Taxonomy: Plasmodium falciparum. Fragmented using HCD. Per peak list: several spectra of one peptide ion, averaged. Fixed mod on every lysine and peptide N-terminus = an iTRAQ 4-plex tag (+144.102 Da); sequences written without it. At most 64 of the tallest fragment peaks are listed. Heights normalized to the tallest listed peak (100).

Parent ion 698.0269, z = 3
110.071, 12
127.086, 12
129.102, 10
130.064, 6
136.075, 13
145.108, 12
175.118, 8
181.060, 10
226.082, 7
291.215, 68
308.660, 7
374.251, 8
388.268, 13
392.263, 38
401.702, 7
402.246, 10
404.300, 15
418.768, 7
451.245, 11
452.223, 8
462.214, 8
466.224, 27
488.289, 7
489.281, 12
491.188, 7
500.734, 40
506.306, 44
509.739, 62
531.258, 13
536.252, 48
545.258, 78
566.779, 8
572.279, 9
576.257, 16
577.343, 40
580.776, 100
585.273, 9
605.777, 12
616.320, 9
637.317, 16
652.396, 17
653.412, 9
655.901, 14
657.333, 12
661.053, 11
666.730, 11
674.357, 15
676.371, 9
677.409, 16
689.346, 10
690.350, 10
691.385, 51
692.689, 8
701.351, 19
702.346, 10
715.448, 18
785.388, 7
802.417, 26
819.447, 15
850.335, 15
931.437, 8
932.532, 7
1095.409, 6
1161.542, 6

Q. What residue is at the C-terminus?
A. Lysine [K].

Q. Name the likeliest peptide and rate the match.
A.
#1 GREEWESAALQNANTK, 0.99

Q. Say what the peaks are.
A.
| m/z | ion |
|---|---|
| 145.108 | cleaved tag |
| 291.215 | y1 |
| 308.660 | b4++ |
| 374.251 | y2-H2O |
| 392.263 | y2 |
| 401.702 | b5++ |
| 466.224 | b6++ |
| 488.289 | y3-H2O |
| 489.281 | y3-NH3 |
| 500.734 | b7-H2O++ |
| 506.306 | y3 |
| 509.739 | b7++ |
| 536.252 | b8-H2O++ |
| 545.258 | b8++ |
| 577.343 | y4 |
| 580.776 | b9++ |
| 616.320 | b4 |
| 637.317 | b10++ |
| 674.357 | y5-NH3 |
| 691.385 | y5 |
| 701.351 | b11++ |
| 819.447 | y6 |
| 931.437 | b6 |
| 932.532 | y7 |

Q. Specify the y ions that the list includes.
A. y1, y2, y3, y4, y5, y6 and y7.

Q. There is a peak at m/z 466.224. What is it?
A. m/z: 466.224 | Ion: b6++ | Description: the first 6 residues (GREEWE), charge 2+

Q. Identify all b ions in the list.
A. b4, b5, b6, b7, b8, b9, b10 and b11.